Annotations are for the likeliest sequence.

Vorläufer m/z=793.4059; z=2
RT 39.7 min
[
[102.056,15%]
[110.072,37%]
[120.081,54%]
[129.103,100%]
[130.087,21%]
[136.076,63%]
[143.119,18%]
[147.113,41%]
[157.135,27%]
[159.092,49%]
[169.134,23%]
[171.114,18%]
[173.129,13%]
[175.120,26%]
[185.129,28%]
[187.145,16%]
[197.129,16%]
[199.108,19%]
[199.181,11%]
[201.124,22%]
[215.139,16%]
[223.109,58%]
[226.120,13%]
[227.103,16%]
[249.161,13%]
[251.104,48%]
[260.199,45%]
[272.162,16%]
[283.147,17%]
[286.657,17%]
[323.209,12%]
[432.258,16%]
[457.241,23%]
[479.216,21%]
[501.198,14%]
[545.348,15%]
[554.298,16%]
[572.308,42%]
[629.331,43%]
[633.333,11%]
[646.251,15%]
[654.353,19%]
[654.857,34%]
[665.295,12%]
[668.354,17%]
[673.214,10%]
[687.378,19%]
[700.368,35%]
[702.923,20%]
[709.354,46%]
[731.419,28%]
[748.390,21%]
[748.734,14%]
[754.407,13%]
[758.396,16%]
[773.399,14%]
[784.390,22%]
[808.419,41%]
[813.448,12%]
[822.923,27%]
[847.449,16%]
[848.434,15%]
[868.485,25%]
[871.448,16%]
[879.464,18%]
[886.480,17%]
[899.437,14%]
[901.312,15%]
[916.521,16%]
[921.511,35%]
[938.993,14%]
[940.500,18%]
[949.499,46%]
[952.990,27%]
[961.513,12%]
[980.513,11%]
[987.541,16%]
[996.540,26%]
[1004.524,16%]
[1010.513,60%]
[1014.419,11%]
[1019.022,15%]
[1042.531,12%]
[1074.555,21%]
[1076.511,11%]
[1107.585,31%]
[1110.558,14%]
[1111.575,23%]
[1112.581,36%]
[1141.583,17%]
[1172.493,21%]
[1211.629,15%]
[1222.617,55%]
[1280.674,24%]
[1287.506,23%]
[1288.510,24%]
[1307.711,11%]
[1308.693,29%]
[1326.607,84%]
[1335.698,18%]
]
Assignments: y1 +K 147.113 | y2 +L 260.199 | y6 709.354 | y7 +V 808.419 | y8 +I 921.511 | y9 +W 1107.585 | y9++ 554.298 | y10 +D 1222.617 | y11 +I 1335.698 | y11++ 668.354 | b2 +SY 251.104 | b4 +ID 479.216 | b5 +W 665.295 | b11 1326.607 | y1-H2O 129.103 | y1-NH3 130.087 | a2 223.109 | precursor-H2O++ 784.390 | imm Y 136.076 | imm W 159.092
Assignment: SYIDWIVPNTDLK plus a sodium ion in place of a proton (+21.982 Da), site not determined
Certainty: fairly confident, 90%
Next best: nothing close
Precursor neutral mass: 1584.797 Da

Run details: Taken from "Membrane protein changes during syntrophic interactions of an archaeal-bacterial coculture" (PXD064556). The study's record names Nitratidesulfovibrio vulgaris str. Hildenborough and Methanococcus maripaludis S2. Recorded for this sample: material: whole cells; medium: CCMA medium, anaerobic, 37 °C; time: stationary phase. Digestion enzyme: trypsin. Run on Orbitrap Exploris 480, fragmented with HCD.